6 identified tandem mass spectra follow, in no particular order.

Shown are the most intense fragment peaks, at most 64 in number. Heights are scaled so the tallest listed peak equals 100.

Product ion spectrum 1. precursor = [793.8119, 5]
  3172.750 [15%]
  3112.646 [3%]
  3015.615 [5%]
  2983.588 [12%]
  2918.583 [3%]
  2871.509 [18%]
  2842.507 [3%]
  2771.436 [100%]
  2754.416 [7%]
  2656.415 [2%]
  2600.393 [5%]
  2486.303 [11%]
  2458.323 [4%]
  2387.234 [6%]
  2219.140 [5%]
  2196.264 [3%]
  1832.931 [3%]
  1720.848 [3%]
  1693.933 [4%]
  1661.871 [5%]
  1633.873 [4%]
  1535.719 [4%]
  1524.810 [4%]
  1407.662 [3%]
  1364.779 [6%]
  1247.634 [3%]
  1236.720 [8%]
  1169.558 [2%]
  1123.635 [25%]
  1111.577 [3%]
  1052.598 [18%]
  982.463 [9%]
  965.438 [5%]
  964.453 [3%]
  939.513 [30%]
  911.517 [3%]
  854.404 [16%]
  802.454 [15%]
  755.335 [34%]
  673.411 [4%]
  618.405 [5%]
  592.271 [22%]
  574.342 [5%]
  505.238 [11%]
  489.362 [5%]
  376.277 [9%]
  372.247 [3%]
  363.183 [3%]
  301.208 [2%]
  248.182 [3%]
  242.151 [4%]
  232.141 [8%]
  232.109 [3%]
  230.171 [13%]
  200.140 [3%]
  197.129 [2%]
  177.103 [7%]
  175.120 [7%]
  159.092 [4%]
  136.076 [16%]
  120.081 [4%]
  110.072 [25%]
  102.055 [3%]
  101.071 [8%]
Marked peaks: {"175.120": "y1 +R", "232.141": "y2 +G", "505.238": "y5 +GSE", "592.271": "y6 +S", "755.335": "y7 +Y", "854.404": "y8 +V", "982.463": "y9 +Q", "1832.931": "y33++", "301.208": "b1 +[TMT6plex]-A", "372.247": "b2 +A", "574.342": "b4 +TT", "673.411": "b5 +V", "802.454": "b6 +E", "939.513": "b7 +H", "1052.598": "b8 +L", "1123.635": "b9 +A", "1236.720": "b10 +I", "1364.779": "b11 +Q", "1524.810": "b12 +C[Carbamidomethyl]", "1661.871": "b13 +H", "2219.140": "b17", "2387.234": "b19 +PA", "2486.303": "b20 +V", "2656.415": "b22 +IG", "2771.436": "b23 +D", "2983.588": "b25 +VL", "964.453": "y9-H2O", "965.438": "y9-NH3", "2754.416": "b23-NH3", "911.517": "a7", "1633.873": "a13", "242.151": "internal-IQ", "101.071": "Q immonium", "102.055": "E immonium", "110.072": "H immonium", "136.076": "Y immonium", "159.092": "W immonium", "230.171": "tag ion"}
ID: [TMT6plex]-AATTVEHLAIQC[Carbamidomethyl]HWSQRPAVIGDVLQVYSGSEGR
Confidence in the match: 99%
Not ruled out: nothing close
Modifications: a TMT 6/10/11-plex tag on the N-terminus and carbamidomethylation on C12
Formula: C170[13C]4H275N50[15N]O53S
Intensity explained: 79%
Backbone bonds with an ion: 24 of 33

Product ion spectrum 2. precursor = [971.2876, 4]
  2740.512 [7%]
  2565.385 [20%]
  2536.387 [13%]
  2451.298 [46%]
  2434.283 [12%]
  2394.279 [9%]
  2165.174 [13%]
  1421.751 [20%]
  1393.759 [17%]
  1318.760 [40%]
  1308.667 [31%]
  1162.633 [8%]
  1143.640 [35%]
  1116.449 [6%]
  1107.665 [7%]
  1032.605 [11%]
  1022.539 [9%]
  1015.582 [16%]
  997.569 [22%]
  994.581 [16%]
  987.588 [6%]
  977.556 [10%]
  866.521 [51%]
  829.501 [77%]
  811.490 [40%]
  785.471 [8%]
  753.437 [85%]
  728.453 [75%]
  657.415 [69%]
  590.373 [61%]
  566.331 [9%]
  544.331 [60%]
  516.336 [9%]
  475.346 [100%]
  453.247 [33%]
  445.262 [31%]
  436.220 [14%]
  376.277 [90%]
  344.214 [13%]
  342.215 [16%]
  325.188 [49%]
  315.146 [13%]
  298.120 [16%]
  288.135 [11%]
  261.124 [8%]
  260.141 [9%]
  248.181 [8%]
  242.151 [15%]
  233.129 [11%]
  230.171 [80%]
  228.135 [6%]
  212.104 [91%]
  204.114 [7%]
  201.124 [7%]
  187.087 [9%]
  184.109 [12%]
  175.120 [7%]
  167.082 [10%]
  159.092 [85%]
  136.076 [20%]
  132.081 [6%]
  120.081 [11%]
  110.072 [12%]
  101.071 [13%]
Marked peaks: {"376.277": "y1 +K[TMT6plex]", "475.346": "y2 +V", "590.373": "y3 +D", "753.437": "y4 +Y", "866.521": "y5 +L", "994.581": "y6 +Q", "1107.665": "y7 +L", "1318.760": "y9 +PN", "344.214": "b1 +[TMT6plex]-N", "445.262": "b2 +T", "544.331": "b3 +V", "657.415": "b4 +L", "728.453": "b5 +A", "829.501": "b6 +T", "1015.582": "b7 +W", "1143.640": "b8 +Q", "2165.174": "b15", "2394.279": "b18 +GTA", "2451.298": "b19 +G", "977.556": "y6-NH3", "811.490": "b6-H2O", "997.569": "b7-H2O", "2434.283": "b19-NH3", "516.336": "a3", "987.588": "a7", "184.109": "internal-PN-CO", "201.124": "internal-TV", "212.104": "internal-PN", "228.135": "internal-NL", "233.129": "internal-PY-CO", "242.151": "internal-LQ", "260.141": "internal-TW-CO", "261.124": "internal-PY", "288.135": "internal-TW", "315.146": "internal-WQ", "325.188": "internal-IPN", "453.247": "internal-PNLQ", "566.331": "internal-PNLQL", "101.071": "Q immonium", "136.076": "Y immonium", "159.092": "W immonium", "230.171": "tag ion"}
ID: [TMT6plex]-NTVLATWQPYTTSK[TMT6plex]DGTAGIPNLQLYDVK[TMT6plex]
Confidence in the match: 99%
Not ruled out: nothing close
Modifications: a TMT 6/10/11-plex tag on the N-terminus, a TMT 6/10/11-plex tag on K14 and a TMT 6/10/11-plex tag on K29
Formula: C168[13C]12H284N39[15N]3O52
Intensity explained: 85%
Backbone bonds with an ion: 19 of 28

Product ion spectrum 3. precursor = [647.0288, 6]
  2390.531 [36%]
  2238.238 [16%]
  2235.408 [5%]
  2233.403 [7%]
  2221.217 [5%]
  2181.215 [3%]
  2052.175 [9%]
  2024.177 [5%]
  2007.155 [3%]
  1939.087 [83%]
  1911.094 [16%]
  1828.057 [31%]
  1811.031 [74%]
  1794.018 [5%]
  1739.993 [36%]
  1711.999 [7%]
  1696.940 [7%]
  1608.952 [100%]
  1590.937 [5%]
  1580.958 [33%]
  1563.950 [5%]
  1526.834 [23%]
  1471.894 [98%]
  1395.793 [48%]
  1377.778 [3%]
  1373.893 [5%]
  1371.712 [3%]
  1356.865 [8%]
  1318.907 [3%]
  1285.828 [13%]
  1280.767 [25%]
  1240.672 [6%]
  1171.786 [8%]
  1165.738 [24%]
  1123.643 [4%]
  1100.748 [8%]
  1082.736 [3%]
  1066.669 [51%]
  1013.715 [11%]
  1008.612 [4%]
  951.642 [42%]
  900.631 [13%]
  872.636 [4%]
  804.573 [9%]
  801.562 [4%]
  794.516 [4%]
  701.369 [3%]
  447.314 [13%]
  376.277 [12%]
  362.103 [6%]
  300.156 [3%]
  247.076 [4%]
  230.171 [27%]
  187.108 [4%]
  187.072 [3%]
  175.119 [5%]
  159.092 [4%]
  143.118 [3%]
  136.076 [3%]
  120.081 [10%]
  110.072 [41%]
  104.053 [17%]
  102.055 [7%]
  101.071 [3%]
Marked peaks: {"376.277": "y1 +K[TMT6plex]", "447.314": "y2 +A", "804.573": "y3 +K[TMT6plex]", "951.642": "y4 +F", "1066.669": "y5 +D", "1165.738": "y6 +V", "1280.767": "y7 +D", "1395.793": "y8 +D", "1526.834": "y9 +M", "1696.940": "y11 +GL", "801.562": "b3 +[TMT6plex]-LK[TMT6plex]T", "900.631": "b4 +V", "1013.715": "b5 +L", "1100.748": "b6 +S", "1171.786": "b7 +A", "1285.828": "b8 +N", "1356.865": "b9 +A", "1471.894": "b10 +D", "1608.952": "b11 +H", "1739.993": "b12 +M", "1811.031": "b13 +A", "1939.087": "b14 +Q", "2052.175": "b15 +I", "2181.215": "b16 +E", "2238.238": "b17 +G", "1377.778": "y8-H2O", "1082.736": "b6-H2O", "1590.937": "b11-H2O", "1794.018": "b13-NH3", "2221.217": "b17-NH3", "872.636": "a4", "1580.958": "a11", "1711.999": "a12", "1911.094": "a14", "2024.177": "a15", "187.072": "internal-AD", "247.076": "internal-MD", "300.156": "internal-IEG", "362.103": "internal-MDD", "101.071": "Q immonium", "102.055": "E immonium", "104.053": "M immonium", "110.072": "H immonium", "120.081": "F immonium", "230.171": "tag ion"}
ID: [TMT6plex]-LK[TMT6plex]TVLSANADHMAQIEGLMDDVDFK[TMT6plex]AK[TMT6plex]
Confidence in the match: 99%
Not ruled out: nothing close
Modifications: a TMT 6/10/11-plex tag on the N-terminus, a TMT 6/10/11-plex tag on K2, a TMT 6/10/11-plex tag on K25 and a TMT 6/10/11-plex tag on K27
Formula: C160[13C]16H290N38[15N]4O50S2
Intensity explained: 87%
Backbone bonds with an ion: 24 of 26

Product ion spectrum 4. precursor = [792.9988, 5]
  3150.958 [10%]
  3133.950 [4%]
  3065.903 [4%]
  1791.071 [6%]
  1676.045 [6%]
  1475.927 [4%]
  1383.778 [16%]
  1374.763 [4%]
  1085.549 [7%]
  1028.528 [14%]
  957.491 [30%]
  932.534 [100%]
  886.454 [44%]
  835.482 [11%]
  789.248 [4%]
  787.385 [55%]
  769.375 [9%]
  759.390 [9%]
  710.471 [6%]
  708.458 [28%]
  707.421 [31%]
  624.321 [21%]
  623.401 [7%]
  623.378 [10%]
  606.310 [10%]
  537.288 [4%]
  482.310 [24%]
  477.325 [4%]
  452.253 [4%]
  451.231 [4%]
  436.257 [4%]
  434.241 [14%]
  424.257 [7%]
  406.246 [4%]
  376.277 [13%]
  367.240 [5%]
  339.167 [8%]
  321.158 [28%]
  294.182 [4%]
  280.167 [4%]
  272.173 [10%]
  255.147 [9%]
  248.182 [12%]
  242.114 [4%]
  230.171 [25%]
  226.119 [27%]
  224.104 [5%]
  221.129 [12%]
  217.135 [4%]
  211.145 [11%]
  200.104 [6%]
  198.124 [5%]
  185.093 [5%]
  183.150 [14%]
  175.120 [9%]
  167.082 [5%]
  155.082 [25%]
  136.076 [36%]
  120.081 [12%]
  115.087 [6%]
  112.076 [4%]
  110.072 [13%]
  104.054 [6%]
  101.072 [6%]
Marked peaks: {"175.120": "y1 +R", "272.173": "y2 +P", "482.310": "y4 +PI", "707.421": "y6 +PQ", "835.482": "y8 +GA", "932.534": "y9 +P", "1383.778": "y14", "537.288": "b3 +[TMT6plex]-GSY", "624.321": "b4 +S", "787.385": "b5 +Y", "886.454": "b6 +V", "957.491": "b7 +A", "1028.528": "b8 +A", "1085.549": "b9 +G", "255.147": "y2-NH3", "606.310": "b4-H2O", "769.375": "b5-H2O", "759.390": "a5", "155.082": "internal-PG", "167.082": "internal-PS-H2O", "183.150": "internal-PI-CO", "185.093": "internal-PS", "198.124": "internal-QP-CO", "200.104": "internal-AQ", "211.145": "internal-PI", "224.104": "internal-GPS-H2O", "226.119": "internal-QP", "242.114": "internal-GPS", "339.167": "internal-PGPS", "436.257": "internal-PQPI", "451.231": "internal-PGAPQ", "452.253": "internal-PGPSI", "101.072": "Q immonium", "104.054": "M immonium", "136.076": "Y immonium", "230.171": "tag ion"}
ID: [TMT6plex]-GSYSYVAAGSSGNDYDLMAQPITPGPSIPGAPQPIPR
Confidence in the match: 90%
Not ruled out: nothing close
Modifications: a TMT 6/10/11-plex tag on the N-terminus
Formula: C173[13C]4H271N44[15N]O56S
Intensity explained: 72%
Backbone bonds with an ion: 14 of 36

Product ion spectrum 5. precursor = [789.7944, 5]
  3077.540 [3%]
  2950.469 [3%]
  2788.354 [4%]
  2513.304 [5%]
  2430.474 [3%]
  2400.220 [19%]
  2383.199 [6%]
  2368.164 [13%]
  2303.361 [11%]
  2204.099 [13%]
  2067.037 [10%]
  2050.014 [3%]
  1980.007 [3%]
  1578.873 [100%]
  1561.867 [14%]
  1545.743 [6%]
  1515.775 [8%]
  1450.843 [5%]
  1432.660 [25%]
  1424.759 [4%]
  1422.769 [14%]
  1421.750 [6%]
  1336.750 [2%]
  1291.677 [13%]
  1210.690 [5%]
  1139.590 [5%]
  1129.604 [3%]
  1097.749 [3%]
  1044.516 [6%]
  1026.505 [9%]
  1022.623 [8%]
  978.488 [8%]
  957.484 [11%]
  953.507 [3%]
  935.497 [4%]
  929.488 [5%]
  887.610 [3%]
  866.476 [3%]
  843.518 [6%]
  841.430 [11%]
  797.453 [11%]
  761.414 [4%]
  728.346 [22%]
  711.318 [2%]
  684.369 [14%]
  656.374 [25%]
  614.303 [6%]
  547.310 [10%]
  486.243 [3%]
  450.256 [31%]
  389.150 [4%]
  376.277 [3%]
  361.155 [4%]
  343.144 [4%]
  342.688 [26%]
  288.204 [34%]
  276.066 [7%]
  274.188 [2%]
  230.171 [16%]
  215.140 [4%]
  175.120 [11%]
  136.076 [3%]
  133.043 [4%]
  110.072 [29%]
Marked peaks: {"175.120": "y1 +R", "486.243": "y4 +SHS", "614.303": "y6 +GA", "728.346": "y7 +N", "841.430": "y8 +I", "978.488": "y9 +H", "1980.007": "y15", "2067.037": "y16 +S", "2204.099": "y17 +H", "2400.220": "y19 +PV", "2513.304": "y20 +L", "2788.354": "y22 +C[Carbamidomethyl]D", "450.256": "b2 +[TMT6plex]-GY", "547.310": "b3 +P", "684.369": "b4 +H", "342.688": "b4++", "797.453": "b5 +L", "957.484": "b6 +C[Carbamidomethyl]", "1044.516": "b7 +S", "1432.660": "b10 +IC[Carbamidomethyl]D", "1545.743": "b11 +L", "711.318": "y7-NH3", "2050.014": "y16-NH3", "2383.199": "y19-NH3", "1026.505": "b7-H2O", "1139.590": "b8-H2O", "2950.469": "b21-NH3", "656.374": "a4", "929.488": "a6", "276.066": "internal-C[Carbamidomethyl]D", "343.144": "internal-LC[Carbamidomethyl]S-H2O", "361.155": "internal-LC[Carbamidomethyl]S", "389.150": "internal-IC[Carbamidomethyl]D", "110.072": "H immonium", "133.043": "C(cam) immonium", "136.076": "Y immonium", "230.171": "tag ion"}
ID: [TMT6plex]-GYPHLC[Carbamidomethyl]SIC[Carbamidomethyl]DLPVHSNK[TMT6plex]EWSQHINGASHSR
Confidence in the match: 99%
Not ruled out: nothing close
Modifications: a TMT 6/10/11-plex tag on the N-terminus, carbamidomethylation on C6, carbamidomethylation on C9 and a TMT 6/10/11-plex tag on K17
Formula: C165[13C]8H264N50[15N]2O50S2
Intensity explained: 58%
Backbone bonds with an ion: 18 of 29

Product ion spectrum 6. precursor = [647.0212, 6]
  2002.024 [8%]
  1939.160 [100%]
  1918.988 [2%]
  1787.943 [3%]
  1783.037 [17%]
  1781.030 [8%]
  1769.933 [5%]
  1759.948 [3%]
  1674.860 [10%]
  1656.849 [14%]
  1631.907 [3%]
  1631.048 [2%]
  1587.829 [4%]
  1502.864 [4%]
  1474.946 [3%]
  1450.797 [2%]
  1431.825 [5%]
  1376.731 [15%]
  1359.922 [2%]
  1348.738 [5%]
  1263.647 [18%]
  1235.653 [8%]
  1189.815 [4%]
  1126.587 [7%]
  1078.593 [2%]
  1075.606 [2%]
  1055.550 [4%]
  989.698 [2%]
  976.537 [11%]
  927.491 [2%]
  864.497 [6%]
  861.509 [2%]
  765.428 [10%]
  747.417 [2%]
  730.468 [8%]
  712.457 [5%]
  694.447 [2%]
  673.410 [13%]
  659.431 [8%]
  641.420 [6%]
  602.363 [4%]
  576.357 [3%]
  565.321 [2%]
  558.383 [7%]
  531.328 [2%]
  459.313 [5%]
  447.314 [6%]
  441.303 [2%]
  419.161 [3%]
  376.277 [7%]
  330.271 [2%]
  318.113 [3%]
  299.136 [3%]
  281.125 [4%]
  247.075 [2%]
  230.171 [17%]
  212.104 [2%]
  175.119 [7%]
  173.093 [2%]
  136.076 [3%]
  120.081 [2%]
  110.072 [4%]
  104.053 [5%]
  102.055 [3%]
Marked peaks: {"376.277": "y1 +K[TMT6plex]", "447.314": "y2 +A", "576.357": "y3 +E", "673.410": "y4 +P", "1431.825": "y9", "1502.864": "y10 +A", "1631.907": "y11 +E", "565.321": "b3 +[TMT6plex]-SFT", "927.491": "b6 +PHQ", "1055.550": "b7 +Q", "1126.587": "b8 +A", "1263.647": "b9 +H", "1376.731": "b10 +I", "1587.829": "b12 +PN", "1674.860": "b13 +S", "1787.943": "b14 +I", "1918.988": "b15 +M", "1656.849": "b13-H2O", "1769.933": "b14-H2O", "2002.024": "b16-H2O", "1235.653": "a9", "1348.738": "a10", "1759.948": "a14", "281.125": "internal-PNS-H2O", "299.136": "internal-PNS", "102.055": "E immonium", "104.053": "M immonium", "110.072": "H immonium", "120.081": "F immonium", "230.171": "tag ion"}
ID: [TMT6plex]-SFTPHQQAHIPNSIMTILEASGK[TMT6plex]QEPEAK[TMT6plex]
Confidence in the match: 99%
Not ruled out: nothing close
Modifications: a TMT 6/10/11-plex tag on the N-terminus, a TMT 6/10/11-plex tag on K23 and a TMT 6/10/11-plex tag on K29
Formula: C163[13C]12H281N42[15N]3O51S
Intensity explained: 43%
Backbone bonds with an ion: 17 of 28

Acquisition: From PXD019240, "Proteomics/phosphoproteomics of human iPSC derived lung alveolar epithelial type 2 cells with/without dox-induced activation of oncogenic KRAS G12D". The sample was obtained from Homo sapiens. The digestion used trypsin. The measurements were made on Q Exactive HF-X. The software merged each recognised isotope cluster into one peak at charge 1.